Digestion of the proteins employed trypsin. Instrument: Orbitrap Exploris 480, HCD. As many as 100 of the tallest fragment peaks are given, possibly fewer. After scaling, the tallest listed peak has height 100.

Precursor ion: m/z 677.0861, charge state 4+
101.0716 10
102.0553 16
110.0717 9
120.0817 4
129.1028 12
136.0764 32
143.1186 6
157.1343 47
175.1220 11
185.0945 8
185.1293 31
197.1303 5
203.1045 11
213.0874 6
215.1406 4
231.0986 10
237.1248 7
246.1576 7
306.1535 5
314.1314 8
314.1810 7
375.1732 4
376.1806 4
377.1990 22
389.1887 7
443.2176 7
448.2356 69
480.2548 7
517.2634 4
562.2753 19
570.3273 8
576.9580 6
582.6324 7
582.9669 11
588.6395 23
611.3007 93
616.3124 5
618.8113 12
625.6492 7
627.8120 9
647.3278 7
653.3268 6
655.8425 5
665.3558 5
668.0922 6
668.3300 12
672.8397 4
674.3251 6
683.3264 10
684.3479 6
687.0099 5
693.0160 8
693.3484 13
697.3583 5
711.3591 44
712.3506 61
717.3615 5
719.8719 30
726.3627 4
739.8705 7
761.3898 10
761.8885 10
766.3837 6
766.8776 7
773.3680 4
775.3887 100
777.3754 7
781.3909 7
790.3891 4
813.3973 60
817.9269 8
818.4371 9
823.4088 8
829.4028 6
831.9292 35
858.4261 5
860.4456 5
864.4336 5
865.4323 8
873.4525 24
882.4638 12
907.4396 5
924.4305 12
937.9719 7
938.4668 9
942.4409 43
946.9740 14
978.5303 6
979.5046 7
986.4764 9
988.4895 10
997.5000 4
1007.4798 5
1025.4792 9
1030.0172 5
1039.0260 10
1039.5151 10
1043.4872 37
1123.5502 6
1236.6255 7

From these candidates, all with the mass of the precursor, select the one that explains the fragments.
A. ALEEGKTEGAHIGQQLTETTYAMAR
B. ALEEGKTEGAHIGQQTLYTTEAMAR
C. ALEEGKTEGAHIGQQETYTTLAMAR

A, peptide ALEEGKTEGAHIGQQLTETTYAMAR. Matching b and y ions: 29 for A, 21 for B and 18 for C.

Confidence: high, 99%
Peak assignments: 101.0716 [Q immonium], 102.0553 [E immonium], 110.0717 [H immonium], 136.0764 [Y immonium], 157.1343 [a2], 175.1220 [y1], 185.0945 [internal TT-H2O], 185.1293 [b2], 197.1303 [internal LT-H2O], 203.1045 [internal TT], 213.0874 [internal TE-H2O], 215.1406 [internal LT], 231.0986 [internal TE], 246.1576 [y2], 306.1535 [y5²⁺], 377.1990 [y3], 443.2176 [b4], 448.2356 [y4], 517.2634 [b15³⁺], 562.2753 [b11²⁺], 588.6395 [b17³⁺], 611.3007 [y5], 618.8113 [b12²⁺], 647.3278 [b13²⁺], 672.8397 [precursor-NH3⁴⁺], 693.3484 [y19³⁺], 711.3591 [b14²⁺], 712.3506 [y6], 726.3627 [y13-H2O²⁺], 766.3837 [b15-H2O²⁺], 766.8776 [b15-NH3²⁺], 775.3887 [b15²⁺], 813.3973 [y7], 823.4088 [b16-NH3²⁺], 831.9292 [b16²⁺], 858.4261 [b8], 873.4525 [b17-H2O²⁺], 882.4638 [b17²⁺], 924.4305 [y8-H2O], 937.9719 [b18-H2O²⁺], 938.4668 [b18-NH3²⁺], 942.4409 [y8], 946.9740 [b18²⁺], 986.4764 [b10], 988.4895 [b19-H2O²⁺], 997.5000 [b19²⁺], 1025.4792 [y9-H2O], 1039.0260 [b20-H2O²⁺], 1039.5151 [y19²⁺], 1043.4872 [y9], 1123.5502 [b11], 1236.6255 [b12]